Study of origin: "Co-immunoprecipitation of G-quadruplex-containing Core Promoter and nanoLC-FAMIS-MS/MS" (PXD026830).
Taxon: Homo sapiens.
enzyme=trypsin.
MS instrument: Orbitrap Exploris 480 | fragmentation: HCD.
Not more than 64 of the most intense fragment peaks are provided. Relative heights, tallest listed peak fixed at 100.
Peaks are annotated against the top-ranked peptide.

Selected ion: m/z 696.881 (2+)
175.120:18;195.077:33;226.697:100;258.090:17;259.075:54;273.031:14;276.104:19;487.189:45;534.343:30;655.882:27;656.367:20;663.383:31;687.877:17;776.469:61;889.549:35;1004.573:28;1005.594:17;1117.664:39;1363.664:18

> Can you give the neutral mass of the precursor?
1391.747 Da; that is (m/z − 1.00728) times 2.

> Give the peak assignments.
m/z 175.120: y1
m/z 258.090: b2-H2O
m/z 259.075: b2-NH3
m/z 276.104: b2
m/z 487.189: b4-NH3
m/z 534.343: y4
m/z 663.383: y5
m/z 687.877: p-H2O²⁺
m/z 776.469: y6
m/z 889.549: y7
m/z 1004.573: y8
m/z 1117.664: y9

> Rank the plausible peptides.
QM[+15.9949]LDILEVFLR [almost certain, 99%]

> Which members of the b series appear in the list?
b2.

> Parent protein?
DNA excision repair protein ERCC-6 (ERCC6, Q03468), residues 866 to 876.